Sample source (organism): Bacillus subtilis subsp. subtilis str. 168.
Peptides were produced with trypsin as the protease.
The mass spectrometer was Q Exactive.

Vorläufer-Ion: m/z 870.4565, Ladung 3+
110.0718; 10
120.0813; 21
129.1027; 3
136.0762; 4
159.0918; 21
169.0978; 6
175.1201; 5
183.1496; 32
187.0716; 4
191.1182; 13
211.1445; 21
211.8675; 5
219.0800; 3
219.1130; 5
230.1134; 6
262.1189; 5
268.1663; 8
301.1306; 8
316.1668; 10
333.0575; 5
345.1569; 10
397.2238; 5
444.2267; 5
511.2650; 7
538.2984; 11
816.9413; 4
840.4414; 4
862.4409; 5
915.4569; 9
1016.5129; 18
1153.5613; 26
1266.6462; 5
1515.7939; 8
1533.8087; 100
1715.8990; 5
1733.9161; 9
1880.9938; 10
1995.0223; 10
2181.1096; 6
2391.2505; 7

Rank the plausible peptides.
AFPLWNFTVPAVLHTYVDYLSR, 99%

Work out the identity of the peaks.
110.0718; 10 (H immonium)
120.0813; 21 (F immonium)
129.1027; 3 (unassigned)
136.0762; 4 (Y immonium)
159.0918; 21 (W immonium)
169.0978; 6 (int(PA))
175.1201; 5 (y1)
183.1496; 32 (int(PL-CO))
187.0716; 4 (unassigned)
191.1182; 13 (a2)
211.1445; 21 (int(PL))
211.8675; 5 (unassigned)
219.0800; 3 (unassigned)
219.1130; 5 (b2)
230.1134; 6 (unassigned)
262.1189; 5 (int(NF))
268.1663; 8 (int(VPA))
301.1306; 8 (int(WN))
316.1668; 10 (b3)
333.0575; 5 (unassigned)
345.1569; 10 (unassigned)
397.2238; 5 (int(PLW))
444.2267; 5 (unassigned)
511.2650; 7 (int(PLWN))
538.2984; 11 (y4)
816.9413; 4 (y14++)
840.4414; 4 (unassigned)
862.4409; 5 (unassigned)
915.4569; 9 (y7)
1016.5129; 18 (y8)
1153.5613; 26 (y9)
1266.6462; 5 (y10)
1515.7939; 8 (y13-H2O)
1533.8087; 100 (y13)
1715.8990; 5 (y15-H2O)
1733.9161; 9 (y15)
1880.9938; 10 (y16)
1995.0223; 10 (y17)
2181.1096; 6 (y18)
2391.2505; 7 (y20)

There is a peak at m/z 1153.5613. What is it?
The peak at m/z 1153.5613 comes from y9, that is, the last 9 residues (HTYVDYLSR), charge 1+.

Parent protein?
FMN-dependent NADH:quinone oxidoreductase 1 (azoR1, O35022), residues 96 to 117.

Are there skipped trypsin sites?
None were missed.